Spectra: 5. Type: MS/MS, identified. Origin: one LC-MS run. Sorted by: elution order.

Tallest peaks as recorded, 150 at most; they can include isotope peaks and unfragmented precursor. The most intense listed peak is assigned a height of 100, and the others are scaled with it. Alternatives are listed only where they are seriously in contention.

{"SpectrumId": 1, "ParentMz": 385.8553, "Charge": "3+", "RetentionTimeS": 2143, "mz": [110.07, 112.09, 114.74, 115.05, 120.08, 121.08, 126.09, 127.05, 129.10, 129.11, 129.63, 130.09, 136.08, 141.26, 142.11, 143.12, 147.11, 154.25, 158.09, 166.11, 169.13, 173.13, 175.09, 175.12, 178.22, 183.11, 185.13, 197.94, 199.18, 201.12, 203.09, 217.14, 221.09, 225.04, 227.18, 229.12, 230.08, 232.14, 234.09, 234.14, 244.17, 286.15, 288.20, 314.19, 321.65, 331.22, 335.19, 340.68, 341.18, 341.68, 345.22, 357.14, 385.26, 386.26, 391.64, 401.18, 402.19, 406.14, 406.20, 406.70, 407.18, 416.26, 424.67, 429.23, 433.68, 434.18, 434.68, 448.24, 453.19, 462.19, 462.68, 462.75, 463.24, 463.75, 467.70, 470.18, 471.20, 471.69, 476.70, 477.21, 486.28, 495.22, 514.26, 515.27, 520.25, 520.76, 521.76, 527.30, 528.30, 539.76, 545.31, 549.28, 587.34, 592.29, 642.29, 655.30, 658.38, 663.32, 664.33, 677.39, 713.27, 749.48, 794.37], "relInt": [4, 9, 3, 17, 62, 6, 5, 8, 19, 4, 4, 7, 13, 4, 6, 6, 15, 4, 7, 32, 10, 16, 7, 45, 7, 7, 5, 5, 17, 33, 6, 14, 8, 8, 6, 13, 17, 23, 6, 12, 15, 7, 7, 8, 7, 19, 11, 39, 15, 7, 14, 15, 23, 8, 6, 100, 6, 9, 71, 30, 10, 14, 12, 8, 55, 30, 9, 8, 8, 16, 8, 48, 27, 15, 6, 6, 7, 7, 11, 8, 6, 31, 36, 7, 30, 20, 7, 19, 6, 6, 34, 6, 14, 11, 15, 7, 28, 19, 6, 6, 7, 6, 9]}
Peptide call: REDIFC[+57.0215]TSK, high
PTMs: carbamidomethylation on C6
Molecular formula: C48H78N14O17S
Matched intensity: 23%
Ions assigned: 147.11 -> y1 | 234.14 -> y2 | 335.19 -> y3 | 495.22 -> y4 | 642.29 -> y5 | 321.65 -> y5^2 | 286.15 -> b2 | 401.18 -> b3 | 514.26 -> b4 | 129.10 -> y1-H2O | 130.09 -> y1-NH3 | 129.11 -> a1 | 112.09 -> immonium R-NH3 | 120.08 -> immonium F | 121.08 -> immonium F+i | 402.19 -> b3+i | 515.27 -> b4+i

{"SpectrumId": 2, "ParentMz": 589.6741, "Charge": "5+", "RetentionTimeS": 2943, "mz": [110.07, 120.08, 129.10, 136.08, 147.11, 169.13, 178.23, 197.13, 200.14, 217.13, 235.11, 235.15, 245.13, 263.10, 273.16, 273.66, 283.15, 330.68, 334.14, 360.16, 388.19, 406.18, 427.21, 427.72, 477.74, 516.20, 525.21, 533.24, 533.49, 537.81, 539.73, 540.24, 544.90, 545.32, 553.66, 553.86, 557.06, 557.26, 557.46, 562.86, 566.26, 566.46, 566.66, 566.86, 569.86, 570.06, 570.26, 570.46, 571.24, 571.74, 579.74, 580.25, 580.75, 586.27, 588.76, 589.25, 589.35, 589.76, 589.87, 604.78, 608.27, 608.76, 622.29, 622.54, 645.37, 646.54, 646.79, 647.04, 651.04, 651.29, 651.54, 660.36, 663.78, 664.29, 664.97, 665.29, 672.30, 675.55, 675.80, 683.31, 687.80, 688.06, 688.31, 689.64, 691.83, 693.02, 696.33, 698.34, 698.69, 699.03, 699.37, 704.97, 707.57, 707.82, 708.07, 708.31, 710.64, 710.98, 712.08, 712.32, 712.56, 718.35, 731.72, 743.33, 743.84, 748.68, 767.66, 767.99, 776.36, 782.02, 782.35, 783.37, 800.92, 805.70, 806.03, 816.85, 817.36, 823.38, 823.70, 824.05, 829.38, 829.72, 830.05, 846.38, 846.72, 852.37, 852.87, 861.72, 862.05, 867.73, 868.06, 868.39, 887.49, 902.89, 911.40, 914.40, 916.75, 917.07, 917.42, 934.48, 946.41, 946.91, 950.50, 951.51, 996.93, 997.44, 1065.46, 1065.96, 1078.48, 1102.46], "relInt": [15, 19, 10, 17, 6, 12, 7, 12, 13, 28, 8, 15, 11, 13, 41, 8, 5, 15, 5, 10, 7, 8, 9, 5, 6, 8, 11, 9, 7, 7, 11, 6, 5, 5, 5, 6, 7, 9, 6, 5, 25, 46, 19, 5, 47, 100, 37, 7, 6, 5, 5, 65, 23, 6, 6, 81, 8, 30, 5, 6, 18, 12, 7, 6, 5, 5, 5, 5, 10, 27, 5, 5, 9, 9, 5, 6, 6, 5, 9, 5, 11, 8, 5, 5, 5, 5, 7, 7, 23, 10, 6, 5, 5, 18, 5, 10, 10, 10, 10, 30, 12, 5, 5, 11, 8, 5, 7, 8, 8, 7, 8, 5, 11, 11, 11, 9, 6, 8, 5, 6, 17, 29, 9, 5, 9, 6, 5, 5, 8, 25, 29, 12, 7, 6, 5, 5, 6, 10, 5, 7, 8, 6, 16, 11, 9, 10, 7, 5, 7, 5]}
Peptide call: VPFDAATLHTSTAM[+15.9949]AAQHGMDDDGRGQK, high
PTMs: oxidation on M14
Molecular formula: C121H190N38O44S2
Matched intensity: 42%
Ions assigned: 147.11 -> y1 | 545.32 -> y5 | 273.16 -> y5^2 | 330.68 -> y6^2 | 388.19 -> y7^2 | 1078.48 -> y10 | 539.73 -> y10^2 | 360.16 -> y10^3 | 608.27 -> y11^2 | 672.30 -> y12^2 | 707.82 -> y13^2 | 743.33 -> y14^2 | 816.85 -> y15^2 | 544.90 -> y15^3 | 852.37 -> y16^2 | 902.89 -> y17^2 | 946.41 -> y18^2 | 996.93 -> y19^2 | 664.97 -> y19^3 | 1065.46 -> y20^2 | 710.64 -> y20^3 | 782.02 -> y22^3 | 805.70 -> y23^3 | 829.38 -> y24^3 | 867.73 -> y25^3 | 916.75 -> y26^3 | 569.86 -> y27^5 | 197.13 -> b2 | 129.10 -> y1-H2O | 663.78 -> y12-NH3^2 | 914.40 -> y18-CH4SO^2 | 934.48 -> b9-H2O | 169.13 -> a2 | 586.27 -> precursor-NH3^5 | 334.14 -> internal FDA | 110.07 -> immonium H | 120.08 -> immonium F | 273.66 -> y5^2+i | 540.24 -> y10^2+i | 570.06 -> y27^5+i | 570.26 -> y27^5+2i | 570.46 -> y27^5+3i | 782.35 -> y22^3+i | 806.03 -> y23^3+i | 817.36 -> y15^2+i | 829.72 -> y24^3+i | 830.05 -> y24^3+2i | 852.87 -> y16^2+i | 868.06 -> y25^3+i | 868.39 -> y25^3+2i | 917.07 -> y26^3+i | 917.42 -> y26^3+2i | 946.91 -> y18^2+i | 997.44 -> y19^2+i | 1065.96 -> y20^2+i

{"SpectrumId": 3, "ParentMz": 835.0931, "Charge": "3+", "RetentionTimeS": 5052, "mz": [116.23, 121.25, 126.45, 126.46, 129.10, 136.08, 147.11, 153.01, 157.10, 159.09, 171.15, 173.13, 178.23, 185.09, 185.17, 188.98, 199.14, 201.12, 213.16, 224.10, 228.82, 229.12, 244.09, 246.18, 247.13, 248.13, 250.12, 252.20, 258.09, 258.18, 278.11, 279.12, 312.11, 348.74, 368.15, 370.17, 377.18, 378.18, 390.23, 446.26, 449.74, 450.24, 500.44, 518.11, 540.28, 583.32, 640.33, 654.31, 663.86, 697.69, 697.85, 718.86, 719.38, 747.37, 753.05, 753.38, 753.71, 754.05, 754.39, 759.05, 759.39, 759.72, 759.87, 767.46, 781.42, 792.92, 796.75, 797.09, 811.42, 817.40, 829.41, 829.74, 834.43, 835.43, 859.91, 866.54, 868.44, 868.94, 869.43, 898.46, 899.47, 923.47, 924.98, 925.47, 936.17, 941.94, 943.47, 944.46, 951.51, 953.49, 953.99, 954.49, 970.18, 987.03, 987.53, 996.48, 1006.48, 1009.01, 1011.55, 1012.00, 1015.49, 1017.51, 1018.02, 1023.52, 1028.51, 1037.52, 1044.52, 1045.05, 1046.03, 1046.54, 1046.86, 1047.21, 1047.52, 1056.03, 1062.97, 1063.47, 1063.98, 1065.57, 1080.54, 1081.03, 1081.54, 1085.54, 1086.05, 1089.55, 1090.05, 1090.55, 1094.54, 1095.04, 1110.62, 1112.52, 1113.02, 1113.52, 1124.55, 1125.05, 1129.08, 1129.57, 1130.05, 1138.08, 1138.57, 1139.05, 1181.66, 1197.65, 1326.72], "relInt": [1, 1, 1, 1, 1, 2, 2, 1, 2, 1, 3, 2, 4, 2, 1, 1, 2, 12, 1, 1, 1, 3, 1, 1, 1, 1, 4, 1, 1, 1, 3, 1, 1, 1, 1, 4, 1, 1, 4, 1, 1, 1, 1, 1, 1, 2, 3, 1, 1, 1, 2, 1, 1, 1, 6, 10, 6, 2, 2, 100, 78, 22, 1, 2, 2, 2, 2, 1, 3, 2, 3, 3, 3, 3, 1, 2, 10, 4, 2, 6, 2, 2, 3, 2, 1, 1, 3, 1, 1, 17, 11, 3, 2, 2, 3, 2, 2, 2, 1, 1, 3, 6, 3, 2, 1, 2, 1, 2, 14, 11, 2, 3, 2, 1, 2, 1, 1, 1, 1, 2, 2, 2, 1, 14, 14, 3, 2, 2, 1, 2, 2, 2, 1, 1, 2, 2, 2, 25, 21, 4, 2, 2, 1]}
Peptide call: QLQPGMGVANLDNLRDYLDGSVK, fairly high
PTMs: none
Molecular formula: C107H175N31O36S
Matched intensity: 6%
Ions assigned: 147.11 -> y1 | 246.18 -> y2 | 390.23 -> y4 | 781.42 -> y7 | 583.32 -> y10^2 | 640.33 -> y11^2 | 697.85 -> y12^2 | 924.98 -> y17^2 | 811.42 -> b8 | 996.48 -> b10 | 943.47 -> b17^2 | 129.10 -> y1-H2O | 829.41 -> precursor-NH3^3 | 136.08 -> immonium Y | 829.74 -> precursor-NH3^3+i | 925.47 -> y17^2+i

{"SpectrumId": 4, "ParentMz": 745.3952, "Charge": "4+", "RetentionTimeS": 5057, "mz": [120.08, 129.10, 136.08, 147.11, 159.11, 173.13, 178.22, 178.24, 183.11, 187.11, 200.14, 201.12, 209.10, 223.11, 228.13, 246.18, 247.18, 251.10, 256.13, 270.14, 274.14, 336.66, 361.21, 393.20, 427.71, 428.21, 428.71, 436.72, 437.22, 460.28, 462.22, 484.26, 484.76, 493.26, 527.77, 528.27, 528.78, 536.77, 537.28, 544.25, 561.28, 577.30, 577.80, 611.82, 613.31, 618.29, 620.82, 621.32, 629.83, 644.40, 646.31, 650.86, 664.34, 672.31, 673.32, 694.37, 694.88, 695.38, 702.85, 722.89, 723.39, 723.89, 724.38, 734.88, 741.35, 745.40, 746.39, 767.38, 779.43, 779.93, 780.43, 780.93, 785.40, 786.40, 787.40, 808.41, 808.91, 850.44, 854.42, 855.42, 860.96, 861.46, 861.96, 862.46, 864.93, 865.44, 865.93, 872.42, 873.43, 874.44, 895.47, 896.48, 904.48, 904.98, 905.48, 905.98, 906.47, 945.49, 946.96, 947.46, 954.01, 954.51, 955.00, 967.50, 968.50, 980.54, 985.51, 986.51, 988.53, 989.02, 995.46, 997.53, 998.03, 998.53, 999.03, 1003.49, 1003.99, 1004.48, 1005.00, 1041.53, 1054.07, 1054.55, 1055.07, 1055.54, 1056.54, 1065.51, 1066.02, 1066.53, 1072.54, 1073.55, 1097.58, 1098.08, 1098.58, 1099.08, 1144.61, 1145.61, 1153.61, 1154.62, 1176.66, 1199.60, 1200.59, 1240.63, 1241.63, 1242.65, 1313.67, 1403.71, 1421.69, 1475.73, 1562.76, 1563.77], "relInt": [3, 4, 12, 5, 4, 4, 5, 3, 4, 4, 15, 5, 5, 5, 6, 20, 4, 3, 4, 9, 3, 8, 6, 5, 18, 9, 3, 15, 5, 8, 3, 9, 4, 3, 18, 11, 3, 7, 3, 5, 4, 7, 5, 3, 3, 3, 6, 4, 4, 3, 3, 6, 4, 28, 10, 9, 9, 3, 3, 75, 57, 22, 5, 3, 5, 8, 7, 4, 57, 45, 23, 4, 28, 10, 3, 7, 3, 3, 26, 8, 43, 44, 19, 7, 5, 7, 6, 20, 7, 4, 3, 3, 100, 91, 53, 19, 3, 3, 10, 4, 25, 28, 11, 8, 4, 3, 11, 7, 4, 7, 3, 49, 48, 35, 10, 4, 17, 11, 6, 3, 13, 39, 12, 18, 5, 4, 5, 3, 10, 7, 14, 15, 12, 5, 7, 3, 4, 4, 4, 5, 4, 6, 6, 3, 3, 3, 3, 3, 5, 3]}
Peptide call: AHTSFQISLSVSYIGSRPASNMAIVDVK, high
PTMs: none
Molecular formula: C131H212N36O41S
Matched intensity: 85%
Ions assigned: 147.11 -> y1 | 246.18 -> y2 | 361.21 -> y3 | 460.28 -> y4 | 644.40 -> y6 | 1144.61 -> y11 | 650.86 -> y12^2 | 694.37 -> y13^2 | 722.89 -> y14^2 | 779.43 -> y15^2 | 860.96 -> y16^2 | 904.48 -> y17^2 | 954.01 -> y18^2 | 997.53 -> y19^2 | 1054.07 -> y20^2 | 1097.58 -> y21^2 | 209.10 -> b2 | 544.25 -> b5 | 672.31 -> b6 | 336.66 -> b6^2 | 785.40 -> b7 | 393.20 -> b7^2 | 872.42 -> b8 | 436.72 -> b8^2 | 985.51 -> b9 | 493.26 -> b9^2 | 1072.54 -> b10 | 536.77 -> b10^2 | 629.83 -> b12^2 | 129.10 -> y1-H2O | 895.47 -> y17-H2O^2 | 945.49 -> y18-NH3^2 | 988.53 -> y19-H2O^2 | 989.02 -> y19-NH3^2 | 767.38 -> b7-H2O | 854.42 -> b8-H2O | 427.71 -> b8-H2O^2 | 967.50 -> b9-H2O | 484.26 -> b9-H2O^2 | 1054.55 -> b10-H2O | 527.77 -> b10-H2O^2 | 1153.61 -> b11-H2O | 577.30 -> b11-H2O^2 | 1240.63 -> b12-H2O | 620.82 -> b12-H2O^2 | 1403.71 -> b13-H2O | 702.85 -> b13-NH3^2 | 159.11 -> internal SV-CO | 173.13 -> internal IS-CO | 183.11 -> internal IS-H2O | 187.11 -> internal SV | 201.12 -> internal IS | 223.11 -> internal SY-CO | 251.10 -> internal SY | 256.13 -> internal PAS | 274.14 -> internal SVS | 120.08 -> immonium F | 136.08 -> immonium Y | 247.18 -> y2+i | 428.21 -> b8-H2O^2+i | 428.71 -> b8-H2O^2+2i | 437.22 -> b8^2+i | 484.76 -> b9-H2O^2+i | 528.27 -> b10-H2O^2+i | 528.78 -> b10-H2O^2+2i | 537.28 -> b10^2+i | 577.80 -> b11-H2O^2+i | 621.32 -> b12-H2O^2+i | 673.32 -> b6+i | 694.88 -> y13^2+i | 695.38 -> y13^2+2i | 723.39 -> y14^2+i | 723.89 -> y14^2+2i | 779.93 -> y15^2+i | 780.43 -> y15^2+2i | 780.93 -> y15^2+3i | 786.40 -> b7+i | 787.40 -> b7+2i | 855.42 -> b8-H2O+i | 861.46 -> y16^2+i | 861.96 -> y16^2+2i | 862.46 -> y16^2+3i | 873.43 -> b8+i | 904.98 -> y17^2+i | 905.48 -> y17^2+2i | 905.98 -> y17^2+3i | 954.51 -> y18^2+i | 955.00 -> y18^2+2i | 968.50 -> b9-H2O+i | 986.51 -> b9+i | 998.03 -> y19^2+i | 998.53 -> y19^2+2i | 999.03 -> y19^2+3i | 1073.55 -> b10+i | 1098.08 -> y21^2+i | 1098.58 -> y21^2+2i | 1099.08 -> y21^2+3i | 1145.61 -> y11+i | 1154.62 -> b11-H2O+i | 1241.63 -> b12-H2O+i | 1242.65 -> b12-H2O+2i

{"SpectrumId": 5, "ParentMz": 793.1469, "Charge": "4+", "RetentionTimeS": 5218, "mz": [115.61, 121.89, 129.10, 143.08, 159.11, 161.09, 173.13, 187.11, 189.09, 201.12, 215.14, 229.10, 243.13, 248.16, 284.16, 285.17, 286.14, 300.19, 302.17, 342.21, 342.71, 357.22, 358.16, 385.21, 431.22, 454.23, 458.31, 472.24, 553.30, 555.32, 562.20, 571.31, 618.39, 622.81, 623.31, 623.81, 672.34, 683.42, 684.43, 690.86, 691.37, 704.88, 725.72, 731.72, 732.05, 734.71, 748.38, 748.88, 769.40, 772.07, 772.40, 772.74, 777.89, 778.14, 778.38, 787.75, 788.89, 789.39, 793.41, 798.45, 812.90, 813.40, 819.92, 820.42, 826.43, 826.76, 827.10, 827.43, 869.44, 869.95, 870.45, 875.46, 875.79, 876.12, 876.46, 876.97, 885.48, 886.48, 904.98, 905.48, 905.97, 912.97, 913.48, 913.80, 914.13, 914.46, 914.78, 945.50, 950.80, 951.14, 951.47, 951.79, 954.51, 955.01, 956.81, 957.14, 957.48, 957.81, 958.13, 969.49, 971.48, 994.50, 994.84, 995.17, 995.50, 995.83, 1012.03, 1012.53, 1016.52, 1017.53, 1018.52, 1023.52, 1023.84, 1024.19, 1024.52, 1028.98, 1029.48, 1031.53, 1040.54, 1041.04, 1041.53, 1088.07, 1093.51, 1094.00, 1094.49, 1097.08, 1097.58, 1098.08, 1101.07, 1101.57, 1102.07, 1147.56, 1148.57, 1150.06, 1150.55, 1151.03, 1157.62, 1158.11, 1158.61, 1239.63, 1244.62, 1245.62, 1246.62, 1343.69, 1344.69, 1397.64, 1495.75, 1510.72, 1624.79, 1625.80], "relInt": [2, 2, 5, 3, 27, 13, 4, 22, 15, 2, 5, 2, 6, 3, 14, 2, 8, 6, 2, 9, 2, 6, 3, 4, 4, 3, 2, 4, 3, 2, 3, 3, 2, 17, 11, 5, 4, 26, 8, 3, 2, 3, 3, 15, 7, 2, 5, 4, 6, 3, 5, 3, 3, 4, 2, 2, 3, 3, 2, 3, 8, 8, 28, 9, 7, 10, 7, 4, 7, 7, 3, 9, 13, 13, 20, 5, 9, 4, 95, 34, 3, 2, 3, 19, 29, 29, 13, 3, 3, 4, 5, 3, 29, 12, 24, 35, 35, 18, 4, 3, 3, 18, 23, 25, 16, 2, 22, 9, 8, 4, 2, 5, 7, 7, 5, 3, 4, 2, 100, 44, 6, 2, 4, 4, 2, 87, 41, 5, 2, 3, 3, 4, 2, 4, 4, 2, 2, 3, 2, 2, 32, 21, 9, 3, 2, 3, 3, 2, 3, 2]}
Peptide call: TSLEDFYLDEERTVKVPMMSDPQAVLR, high
PTMs: none
Molecular formula: C138H221N35O46S2
Matched intensity: 42%
Ions assigned: 458.31 -> y4 | 683.42 -> y6 | 342.21 -> y6^2 | 798.45 -> y7 | 885.48 -> y8 | 1016.52 -> y9 | 1147.56 -> y10 | 1244.62 -> y11 | 622.81 -> y11^2 | 1343.69 -> y12 | 672.34 -> y12^2 | 1101.07 -> y19^2 | 1157.62 -> y20^2 | 772.07 -> y20^3 | 826.43 -> y21^3 | 875.46 -> y22^3 | 913.80 -> y23^3 | 956.81 -> y24^3 | 994.50 -> y25^3 | 1023.52 -> y26^3 | 189.09 -> b2 | 302.17 -> b3 | 431.22 -> b4 | 284.16 -> b3-H2O | 161.09 -> a2 | 788.89 -> precursor-NH3^4 | 358.16 -> internal LED | 562.20 -> internal PMMSD | 285.17 -> b3-H2O+i | 342.71 -> y6^2+i | 623.31 -> y11^2+i | 623.81 -> y11^2+2i | 684.43 -> y6+i | 772.40 -> y20^3+i | 772.74 -> y20^3+2i | 826.76 -> y21^3+i | 827.10 -> y21^3+2i | 827.43 -> y21^3+3i | 875.79 -> y22^3+i | 876.12 -> y22^3+2i | 876.46 -> y22^3+3i | 886.48 -> y8+i | 914.13 -> y23^3+i | 914.46 -> y23^3+2i | 957.14 -> y24^3+i | 957.48 -> y24^3+2i | 957.81 -> y24^3+3i | 994.84 -> y25^3+i | 995.17 -> y25^3+2i | 995.50 -> y25^3+3i | 1017.53 -> y9+i | 1101.57 -> y19^2+i | 1102.07 -> y19^2+2i | 1148.57 -> y10+i | 1245.62 -> y11+i | 1246.62 -> y11+2i | 1344.69 -> y12+i
Looks chimeric with: SVLGDVGITEVFSDRADLSGITK/3 at m/z 793.76, with 187.11 -> b2 | 248.16 -> y2 | 300.19 -> b3 | 357.22 -> b4 | 472.24 -> b5 | 571.31 -> b6

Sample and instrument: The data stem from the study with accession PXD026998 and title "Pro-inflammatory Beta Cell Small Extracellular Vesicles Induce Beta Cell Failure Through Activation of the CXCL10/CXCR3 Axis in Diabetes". Source species: Mus musculus. Sample details: strain: MIN6; material: small extracellular vesicles from beta cells; treatment: pro-inflammatory cytokines. Peptides were generated by digestion with trypsin. Data were collected with HCD fragmentation on Orbitrap Fusion Lumos.